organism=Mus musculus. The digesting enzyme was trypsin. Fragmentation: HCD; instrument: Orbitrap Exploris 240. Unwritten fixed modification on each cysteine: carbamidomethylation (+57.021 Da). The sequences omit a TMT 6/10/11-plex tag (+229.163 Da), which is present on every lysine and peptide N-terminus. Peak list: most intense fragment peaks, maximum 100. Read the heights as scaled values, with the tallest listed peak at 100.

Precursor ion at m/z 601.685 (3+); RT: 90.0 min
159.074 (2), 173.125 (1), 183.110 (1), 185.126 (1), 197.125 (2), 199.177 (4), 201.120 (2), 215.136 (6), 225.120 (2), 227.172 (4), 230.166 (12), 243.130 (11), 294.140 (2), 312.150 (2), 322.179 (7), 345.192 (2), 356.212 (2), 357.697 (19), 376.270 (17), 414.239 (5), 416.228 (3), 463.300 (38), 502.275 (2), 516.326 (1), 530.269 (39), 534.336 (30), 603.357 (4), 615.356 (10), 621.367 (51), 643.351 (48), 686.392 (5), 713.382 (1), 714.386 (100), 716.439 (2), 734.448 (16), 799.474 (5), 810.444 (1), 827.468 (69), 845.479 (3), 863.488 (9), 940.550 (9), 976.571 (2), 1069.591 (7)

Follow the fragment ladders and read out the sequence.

Precursor at m/z 601.685 and 3+, hence neutral mass 1802.033 Da.

Reading the y ions from the C-terminus, with water plus a proton (19.018) as the start:
y1 376.270: +357.252 = K(+229.16)
y2 463.300: +87.030 = S
y3 534.336: +71.036 = A
y4 621.367: +87.031 = S
y5 734.448: +113.081 = L/I
y6 863.488: +129.040 = E
y7 976.571: +113.083 = L/I
Subtract the last y ion from the whole peptide (MH+): 826.47 = a gap, left open

b ladder as read from the N-terminus, with a proton (1.007) as the base:
b1 345.192: +344.185 = D with the terminal +229.16
b2 416.228: +71.036 = A
b3 530.269: +114.041 = N
b4 643.351: +113.082 = L/I
b5 714.386: +71.035 = A
b6 827.468: +113.082 = L/I
b7 940.550: +113.082 = L/I
b8 1069.591: +129.041 = E

The assignment is DANIALLELSASK, and calculation gives its mass as 1802.056 Da. The mass differences alone cannot distinguish L from I.

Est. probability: 99%
Fragment annotation:
| m/z | ion |
|---|---|
| 714.386 | b5 |
| 827.468 | b6 |
| 621.367 | y4 |
| 643.351 | b4 |
| 530.269 | b3 |
| 463.300 | y2 |
| 534.336 | y3 |
| 376.270 | y1 |
| 734.448 | y5 |
| 230.166 | cleaved tag |
| 243.130 | internal LE |
| 615.356 | a4 |
| 940.550 | b7 |
| 863.488 | y6 |
| 1069.591 | b8 |
| 215.136 | internal LE-CO |
| 799.474 | a6 |
| 686.392 | a5 |
| 603.357 | y4-H2O |
| 227.172 | internal LL |
| 199.177 | internal LL-CO |
| 416.228 | b2 |
| 845.479 | y6-H2O |
| 976.571 | y7 |
| 345.192 | b1 |
| 502.275 | a3 |
| 356.212 | internal LLE |
| 225.120 | internal LE-H2O |
| 159.074 | internal SA |
| 201.120 | internal LS |
| 716.439 | y5-H2O |
| 183.110 | internal LS-H2O |
| 516.326 | y3-H2O |
| 185.126 | internal IA |
| 810.444 | b6-NH3 |
| 173.125 | internal LS-CO |